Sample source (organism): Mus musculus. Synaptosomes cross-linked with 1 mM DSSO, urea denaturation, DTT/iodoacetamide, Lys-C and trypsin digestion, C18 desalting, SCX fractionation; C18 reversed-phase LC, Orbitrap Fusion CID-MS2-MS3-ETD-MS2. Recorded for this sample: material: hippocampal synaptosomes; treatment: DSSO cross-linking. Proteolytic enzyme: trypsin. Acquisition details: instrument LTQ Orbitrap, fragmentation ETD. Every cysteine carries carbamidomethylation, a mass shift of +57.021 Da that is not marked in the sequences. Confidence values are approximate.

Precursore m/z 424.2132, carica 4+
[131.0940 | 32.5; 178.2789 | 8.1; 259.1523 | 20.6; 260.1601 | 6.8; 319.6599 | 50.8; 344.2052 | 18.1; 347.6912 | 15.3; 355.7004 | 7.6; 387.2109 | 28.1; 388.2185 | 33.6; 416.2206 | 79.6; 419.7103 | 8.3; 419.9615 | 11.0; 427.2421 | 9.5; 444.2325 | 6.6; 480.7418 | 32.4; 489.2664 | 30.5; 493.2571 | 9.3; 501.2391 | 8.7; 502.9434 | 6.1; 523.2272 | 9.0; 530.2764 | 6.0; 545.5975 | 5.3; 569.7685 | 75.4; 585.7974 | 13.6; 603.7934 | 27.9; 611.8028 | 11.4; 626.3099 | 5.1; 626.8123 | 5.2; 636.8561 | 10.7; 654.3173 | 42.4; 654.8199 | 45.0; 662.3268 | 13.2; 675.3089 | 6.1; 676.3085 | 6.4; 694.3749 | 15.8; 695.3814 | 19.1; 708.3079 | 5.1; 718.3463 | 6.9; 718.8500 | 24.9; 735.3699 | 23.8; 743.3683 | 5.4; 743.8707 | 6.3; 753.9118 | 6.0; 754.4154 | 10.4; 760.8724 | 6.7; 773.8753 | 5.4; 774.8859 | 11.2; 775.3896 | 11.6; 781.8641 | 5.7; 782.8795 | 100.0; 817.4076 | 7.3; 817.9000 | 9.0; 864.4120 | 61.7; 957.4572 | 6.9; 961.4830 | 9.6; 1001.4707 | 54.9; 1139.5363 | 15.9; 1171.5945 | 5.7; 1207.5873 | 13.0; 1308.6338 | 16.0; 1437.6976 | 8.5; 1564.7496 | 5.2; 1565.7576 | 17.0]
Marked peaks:
ion	m/z
z1 +K	131.0940
z2 +Q	259.1523
z3 +Q	387.2109
z4 +G	444.2325
z6 +HL	694.3749
z6++	347.6912
z7++ +H	416.2206
z8++ +E	480.7418
z9++ +V	530.2764
z10++ +M[Oxidation]	603.7934
z11++ +T	654.3173
z12++ +Q	718.3463
z13++ +L	774.8859
c2 +EL	260.1601
c3 +Q	388.2185
c4 +T	489.2664
c6 +M[Oxidation]V	735.3699
c7 +E	864.4120
c8 +H	1001.4707
c8++	501.2391
c9++ +H	569.7685
c10++ +L	626.3099
c11 +G	1308.6338
c11++	654.8199
c12++ +Q	718.8500
c13 +Q	1564.7496
c13++	782.8795
z6+H	695.3814
z8+H	961.4830
z10+H	1207.5873
c10++ 13C	626.8123
z13++ 13C	775.3896
Candidate: ELQTM[Oxidation]VEHHLGQQK
ID confidence: near certain
Mods: oxidation on M5; Theoretical neutral mass: 1692.8254 Da; Precursor error: -1.0 ppm; Explained intensity: 73%; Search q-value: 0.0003; Source protein: Protein phosphatase 1 regulatory subunit 1A (Ppp1r1a, Q9ERT9); Species: Mus musculus; Precursor neutral mass: 1692.824 Da; Residues the ladder does not order: none